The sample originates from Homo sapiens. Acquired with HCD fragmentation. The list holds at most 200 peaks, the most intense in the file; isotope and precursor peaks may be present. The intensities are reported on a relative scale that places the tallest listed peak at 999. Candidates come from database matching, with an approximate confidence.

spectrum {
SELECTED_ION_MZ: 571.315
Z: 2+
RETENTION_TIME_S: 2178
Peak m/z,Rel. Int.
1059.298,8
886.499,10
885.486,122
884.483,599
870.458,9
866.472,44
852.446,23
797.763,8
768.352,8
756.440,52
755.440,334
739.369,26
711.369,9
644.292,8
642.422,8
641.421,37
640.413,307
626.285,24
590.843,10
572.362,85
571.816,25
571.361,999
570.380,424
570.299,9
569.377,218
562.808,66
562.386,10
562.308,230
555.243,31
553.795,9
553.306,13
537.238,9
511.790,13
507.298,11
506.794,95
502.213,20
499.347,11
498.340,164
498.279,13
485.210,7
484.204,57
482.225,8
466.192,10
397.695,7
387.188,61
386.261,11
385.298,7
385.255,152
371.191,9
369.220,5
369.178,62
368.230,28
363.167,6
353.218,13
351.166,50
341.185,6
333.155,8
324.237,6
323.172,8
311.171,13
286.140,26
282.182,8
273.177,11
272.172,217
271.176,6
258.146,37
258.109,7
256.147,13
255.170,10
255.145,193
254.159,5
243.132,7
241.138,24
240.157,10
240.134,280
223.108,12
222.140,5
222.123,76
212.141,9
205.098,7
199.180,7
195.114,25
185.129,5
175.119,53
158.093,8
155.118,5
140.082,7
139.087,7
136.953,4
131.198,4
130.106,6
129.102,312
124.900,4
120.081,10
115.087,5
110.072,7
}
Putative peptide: EKEDAALLPR
Confidence: 99%
Alternatives: none
Mods: none | Calculated mass: 1140.6139 Da | Intensity explained: 61% | Bond coverage: 9 of 9 | Protein's organism: Homo sapiens | Measured neutral mass: 1140.615 Da | Residues whose order the peaks leave open: none
Peak assignments:
m/z 175.119: y1 +R
m/z 272.172: y2 +P
m/z 385.255: y3 +L
m/z 498.340: y4 +L
m/z 569.377: y5 +A
m/z 640.413: y6 +A
m/z 755.440: y7 +D
m/z 884.483: y8 +E
m/z 506.794: y9 2+ +K
m/z 258.146: b2 +EK
m/z 387.188: b3 +E
m/z 502.213: b4 +D
m/z 644.292: b6 +AA
m/z 870.458: b8 +LL
m/z 158.093: y1-NH3
m/z 255.145: y2-NH3
m/z 368.230: y3-NH3
m/z 369.220: y7-H2O 2+
m/z 866.472: y8-H2O
m/z 498.279: y9-NH3 2+
m/z 240.134: b2-H2O
m/z 369.178: b3-H2O
m/z 484.204: b4-H2O
m/z 555.243: b5-H2O
m/z 626.285: b6-H2O
m/z 739.369: b7-H2O
m/z 852.446: b8-H2O
m/z 562.308: parent-H2O 2+
m/z 185.129: AL internal
m/z 258.109: DAA internal
m/z 371.191: DAAL internal
m/z 241.138: b2-H2O iso1
m/z 256.147: y2-NH3 iso1
m/z 273.177: y2 iso1
m/z 386.261: y3 iso1
m/z 485.210: b4-H2O iso1
m/z 499.347: y4 iso1
m/z 507.298: y9 2+ iso1
m/z 562.808: parent-H2O 2+ iso1
m/z 641.421: y6 iso1
m/z 642.422: y6 iso2
m/z 756.440: y7 iso1
m/z 885.486: y8 iso1